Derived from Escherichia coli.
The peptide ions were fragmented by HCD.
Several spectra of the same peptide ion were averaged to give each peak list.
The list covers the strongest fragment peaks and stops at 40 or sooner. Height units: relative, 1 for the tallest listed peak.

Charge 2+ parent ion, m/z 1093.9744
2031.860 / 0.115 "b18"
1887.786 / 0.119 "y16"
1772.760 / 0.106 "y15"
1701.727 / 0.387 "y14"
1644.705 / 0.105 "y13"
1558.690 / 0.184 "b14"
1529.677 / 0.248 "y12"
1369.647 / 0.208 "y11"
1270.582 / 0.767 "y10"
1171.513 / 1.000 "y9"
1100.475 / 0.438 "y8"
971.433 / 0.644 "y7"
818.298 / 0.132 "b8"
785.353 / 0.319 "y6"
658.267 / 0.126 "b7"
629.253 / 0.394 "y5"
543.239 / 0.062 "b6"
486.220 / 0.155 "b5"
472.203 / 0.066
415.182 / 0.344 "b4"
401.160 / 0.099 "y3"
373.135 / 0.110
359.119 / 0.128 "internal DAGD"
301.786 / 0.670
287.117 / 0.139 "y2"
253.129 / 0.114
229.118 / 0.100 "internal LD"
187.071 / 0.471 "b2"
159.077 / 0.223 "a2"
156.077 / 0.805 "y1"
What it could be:
- DALDAGDC(cam)VVAEWRPMNMH	confident
Mods: carbamidomethylation on C8
Matched intensity: 89%
Cleavages seen: 16 of 18
Protein: 2-oxoglutarate dehydrogenase E1 component (sucA, P0AFG3)
Order not fixed by the main ion series: D1-A2, P15-M16